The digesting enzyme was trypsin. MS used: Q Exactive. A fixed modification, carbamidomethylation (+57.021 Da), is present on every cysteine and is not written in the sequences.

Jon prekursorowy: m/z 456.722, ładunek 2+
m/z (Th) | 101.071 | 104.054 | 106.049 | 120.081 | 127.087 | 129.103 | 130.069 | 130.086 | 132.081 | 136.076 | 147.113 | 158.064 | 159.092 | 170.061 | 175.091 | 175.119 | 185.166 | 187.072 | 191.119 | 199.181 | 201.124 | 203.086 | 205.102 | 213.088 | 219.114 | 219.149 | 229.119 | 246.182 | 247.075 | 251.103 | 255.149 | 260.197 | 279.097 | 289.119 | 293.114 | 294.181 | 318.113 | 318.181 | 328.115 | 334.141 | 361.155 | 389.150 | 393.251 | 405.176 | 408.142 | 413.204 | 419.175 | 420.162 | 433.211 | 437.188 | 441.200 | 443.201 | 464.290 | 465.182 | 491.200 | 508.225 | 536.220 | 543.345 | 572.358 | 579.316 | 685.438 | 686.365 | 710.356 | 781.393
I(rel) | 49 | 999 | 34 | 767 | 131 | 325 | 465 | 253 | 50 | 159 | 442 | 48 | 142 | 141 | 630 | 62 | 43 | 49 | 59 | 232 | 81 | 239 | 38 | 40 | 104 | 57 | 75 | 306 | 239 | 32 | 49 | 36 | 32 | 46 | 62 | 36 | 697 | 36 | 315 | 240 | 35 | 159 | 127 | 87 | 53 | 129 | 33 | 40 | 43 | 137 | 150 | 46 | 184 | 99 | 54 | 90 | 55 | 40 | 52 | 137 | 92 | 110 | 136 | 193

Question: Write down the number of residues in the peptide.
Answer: Peptide length = 8 residues.

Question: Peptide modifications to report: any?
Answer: The answer is no.

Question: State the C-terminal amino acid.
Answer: K (lysine).

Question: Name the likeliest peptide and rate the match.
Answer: MAMDAFVK
Probability: 99%

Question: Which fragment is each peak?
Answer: Imm-M (104.05) | Imm-F (120.08) | y1-18 (129.10) | y1-17 (130.09) | y1 (147.11) | a2 (175.09) | DA internal (187.07) | AF-28 internal (191.12) | b2 (203.09) | AF internal (219.11) | y2 (246.18) | MD internal (247.08) | AMD internal (318.11) | AFV internal (318.18) | DAF internal (334.14) | AMDA internal (389.15) | y3 (393.25) | DAFV internal (433.21) | y4 (464.29) | MDAF internal (465.18) | y5 (579.32) | y6 (710.36) | y7 (781.39)

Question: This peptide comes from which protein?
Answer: 3-hydroxybutyryl-CoA dehydratase (HMPREF9195_00257, A0AA87TFH5, Treponema medium), residues 242 to 249.